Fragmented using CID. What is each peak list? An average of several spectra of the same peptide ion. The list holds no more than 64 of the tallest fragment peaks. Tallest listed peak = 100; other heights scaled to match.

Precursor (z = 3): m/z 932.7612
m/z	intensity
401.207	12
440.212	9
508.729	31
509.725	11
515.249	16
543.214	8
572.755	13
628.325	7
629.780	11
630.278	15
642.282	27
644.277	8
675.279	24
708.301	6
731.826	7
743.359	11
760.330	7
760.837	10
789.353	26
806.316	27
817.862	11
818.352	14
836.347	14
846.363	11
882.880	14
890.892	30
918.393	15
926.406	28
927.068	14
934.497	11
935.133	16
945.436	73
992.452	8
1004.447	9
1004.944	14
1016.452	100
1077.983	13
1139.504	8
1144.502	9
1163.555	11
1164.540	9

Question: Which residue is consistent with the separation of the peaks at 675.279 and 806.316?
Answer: Here the gap is 131.037, a match for methionine (M) with its residue mass of 131.040.

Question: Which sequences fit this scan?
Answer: MAPNEVFGVAFNGGFNQPIMC[+57.0215]GGEPR
Match confidence: 0.99
Other possibilities: nothing close

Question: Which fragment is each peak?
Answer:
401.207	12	y3
440.212	9	y4-H2O
508.729	31	y9++
509.725	11	?
515.249	16	y5
543.214	8	b5
572.755	13	y10++
628.325	7	?
629.780	11	y11++
630.278	15	y11++ M+1
642.282	27	b6
644.277	8	?
675.279	24	y6
708.301	6	?
731.826	7	y13++
743.359	11	?
760.330	7	y14++
760.837	10	y14++ M+1
789.353	26	b7
806.316	27	y7
817.862	11	?
818.352	14	?
836.347	14	?
846.363	11	b8
882.880	14	?
890.892	30	y16++
918.393	15	?
926.406	28	y17++
927.068	14	parent-NH3+++
934.497	11	?
935.133	16	?
945.436	73	b9
992.452	8	?
1004.447	9	y19++
1004.944	14	y19++ M+1
1016.452	100	?
1077.983	13	y20++
1139.504	8	?
1144.502	9	y10
1163.555	11	b11
1164.540	9	b11 M+1

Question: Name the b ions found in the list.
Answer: b5, b6, b7, b8, b9 and b11.

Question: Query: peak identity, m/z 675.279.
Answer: The annotation at m/z 675.279 is y6, which stands for the last 6 residues (CGGEPR), charge 1+.

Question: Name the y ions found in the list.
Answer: y3, y5, y6, y7, y9, y10, y11, y13, y14, y16, y17, y19 and y20.